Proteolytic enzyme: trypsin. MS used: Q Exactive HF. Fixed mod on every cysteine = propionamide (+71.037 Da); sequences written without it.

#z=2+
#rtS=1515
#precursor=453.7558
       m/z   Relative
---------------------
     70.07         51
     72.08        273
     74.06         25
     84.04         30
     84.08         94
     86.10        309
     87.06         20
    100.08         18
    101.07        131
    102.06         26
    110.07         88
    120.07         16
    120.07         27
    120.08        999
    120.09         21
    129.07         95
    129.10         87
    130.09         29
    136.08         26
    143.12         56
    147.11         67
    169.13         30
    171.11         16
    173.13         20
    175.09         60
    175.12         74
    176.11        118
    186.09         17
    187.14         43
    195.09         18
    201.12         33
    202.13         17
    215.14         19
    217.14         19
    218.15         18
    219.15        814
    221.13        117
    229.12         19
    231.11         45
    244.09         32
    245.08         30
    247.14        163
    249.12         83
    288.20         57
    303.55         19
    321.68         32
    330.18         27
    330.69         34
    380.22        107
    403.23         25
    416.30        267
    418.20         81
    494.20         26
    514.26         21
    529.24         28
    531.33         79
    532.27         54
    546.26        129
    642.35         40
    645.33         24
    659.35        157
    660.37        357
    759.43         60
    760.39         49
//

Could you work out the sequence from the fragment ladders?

For precursor m/z 453.7558 and charge 2+: neutral mass 905.497 Da.

The y-ion series, read from the C-terminus, with a start of 19.018 (water plus a proton):
y1 147.11: +128.09 = K
y3 416.30: +269.19 = a gap that could be L/I + R
y4 531.33: +115.03 = D
y5 660.37: +129.04 = E
y6 759.43: +99.06 = V
Last y -> MH+ (whole peptide): 147.07 = F

The b-ion series, read from the N-terminus, with a start of 1.007 (one proton):
b2 247.14: +246.13 = a gap that could be F + V
b? 760.39: +513.25 = a gap (residues unknown)
The last b ion falls 128.10 short of MH+ minus water, which corresponds to K

The steps fix FVED<gap 269.19>K, where a mass stands for residues that they leave open.

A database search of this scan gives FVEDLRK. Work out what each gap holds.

269.19 Da is LR, whose residues add up to 269.185.
Peptide mass: 905.497 Da (calculated).

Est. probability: 0.98
What each peak is:
immonium V 72.08
immonium E-H2O 84.04
immonium K-NH3 84.08
immonium L/I 86.10
immonium E 102.06
immonium F 120.08
y1-H2O 129.10
y1-NH3 130.09
y1 147.11
internal VE-CO 201.12
a2 219.15
internal VE 229.12
internal ED 245.08
b2 247.14
y5-H2O 2+ 321.68
y5 2+ 330.69
y6 2+ 380.22
y3 416.30
internal EDLR 514.26
y4 531.33
y5-H2O 642.35
y5 660.37
y6 759.43
b6 760.39